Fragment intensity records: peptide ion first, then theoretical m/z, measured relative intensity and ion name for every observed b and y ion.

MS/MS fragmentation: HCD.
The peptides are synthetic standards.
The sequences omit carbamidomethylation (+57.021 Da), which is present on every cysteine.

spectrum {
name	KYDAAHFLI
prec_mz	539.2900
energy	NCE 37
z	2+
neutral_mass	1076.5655
m/z (Th),I(rel),assignment
132.102,10,y1+
245.186,15,y2+
275.137,2,b5++
292.166,6,b2+
343.666,78,b6++
407.193,7,b3+
417.201,11,b7++
473.743,1,b8++
478.230,4,b4+
529.313,7,y4+
549.267,55,b5+
600.350,1,y5+
671.388,1,y6+
686.326,100,b6+
786.414,3,y7+
833.394,11,b7+
949.478,3,y8+
}

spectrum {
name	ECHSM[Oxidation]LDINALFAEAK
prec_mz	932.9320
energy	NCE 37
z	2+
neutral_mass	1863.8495
m/z (Th),I(rel),assignment
147.113,54,y1+
218.150,100,y2+
290.081,8,b2+
347.193,28,y3+
418.230,62,y4+
427.139,41,b3+
501.705,7,b8++
514.171,27,b4+
558.726,23,b9++
565.298,61,y5+
594.245,53,b10++
650.787,4,b11++
661.207,19,b5+
678.382,24,y6+
749.419,15,y7+
774.291,7,b6+
788.395,5,y14++
863.462,15,y8+
889.318,31,b7+
976.546,13,y9+
1002.402,14,b8+
1091.573,9,y10+
1116.445,13,b9+
1187.482,25,b10+
1204.657,9,y11+
1300.566,9,b11+
1438.725,3,y13+
}

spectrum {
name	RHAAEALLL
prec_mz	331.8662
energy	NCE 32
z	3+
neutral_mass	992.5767
m/z (Th),I(rel),assignment
132.102,52,y1+
147.587,2,b2++
183.106,12,b3++
218.624,19,b4++
245.186,5,y2+
283.146,37,b5++
294.167,11,b2+
318.664,25,b6++
365.204,14,b3+
436.242,15,b4+
565.284,100,b5+
636.321,98,b6+
749.405,19,b7+
}

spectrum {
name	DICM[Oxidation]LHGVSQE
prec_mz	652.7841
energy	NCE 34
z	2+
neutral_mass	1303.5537
m/z (Th),I(rel),assignment
148.060,99,y1+
229.118,100,b2+
276.119,19,y2+
363.151,16,y3+
385.196,6,y7++
389.149,24,b3+
422.178,3,b7++
471.712,3,b8++
519.241,6,y5+
536.184,13,b4+
649.268,7,b5+
656.300,23,y6+
769.384,14,y7+
786.327,14,b6+
843.349,27,b7+
916.419,11,y8+
942.417,31,b8+
1029.449,11,b9+
1076.450,28,y9+
1157.508,3,b10+
}

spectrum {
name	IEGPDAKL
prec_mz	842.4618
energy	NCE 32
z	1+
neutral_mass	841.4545
m/z (Th),I(rel),assignment
243.134,13,b2+
260.197,36,y2+
300.155,12,b3+
331.234,33,y3+
397.208,3,b4+
446.261,2,y4+
512.235,18,b5+
543.314,29,y5+
583.272,26,b6+
600.335,100,y6+
711.367,33,b7+
729.378,39,y7+
}

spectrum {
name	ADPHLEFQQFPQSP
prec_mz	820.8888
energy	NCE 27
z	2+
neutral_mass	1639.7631
m/z (Th),I(rel),assignment
116.071,13,y1+
203.103,29,y2+
331.161,5,y3+
421.183,4,b4+
428.214,81,y4+
469.722,1,b8++
533.751,7,b9++
534.267,11,b5+
575.282,16,y5+
607.285,10,b10++
655.812,2,b11++
663.310,12,b6+
703.341,1,y6+
719.841,9,b12++
727.857,3,y12++
763.357,21,b13++
810.378,11,b7+
938.437,14,b8+
978.468,1,y8+
1066.495,35,b9+
1213.564,100,b10+
1310.616,2,b11+
1438.675,10,b12+
1525.707,2,b13+
}

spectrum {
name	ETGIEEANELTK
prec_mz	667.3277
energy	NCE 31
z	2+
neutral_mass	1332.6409
m/z (Th),I(rel),assignment
147.113,15,y1+
231.098,14,b2+
248.160,14,y2+
288.119,24,b3+
338.187,1,y6++
361.245,11,y3+
401.203,9,b4+
490.287,8,y4+
523.772,2,y9++
530.246,4,b5+
602.806,4,y11++
604.330,17,y5+
659.288,2,b6+
675.367,38,y6+
804.410,48,y7+
933.452,100,y8+
1046.536,6,y9+
1103.558,31,y10+
}

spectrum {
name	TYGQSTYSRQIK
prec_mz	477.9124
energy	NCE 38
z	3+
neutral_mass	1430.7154
m/z (Th),I(rel),assignment
147.113,36,y1+
260.197,9,y2+
265.118,19,b2+
316.198,1,y5++
322.140,3,b3+
388.255,5,y3+
397.730,9,y6++
448.253,13,y7++
491.769,28,y8++
544.357,9,y4+
555.799,5,y9++
584.309,38,y10++
631.389,48,y5+
665.841,7,y11++
794.452,57,y6+
895.500,45,y7+
982.532,100,y8+
1110.590,1,y9+
1167.612,4,y10+
}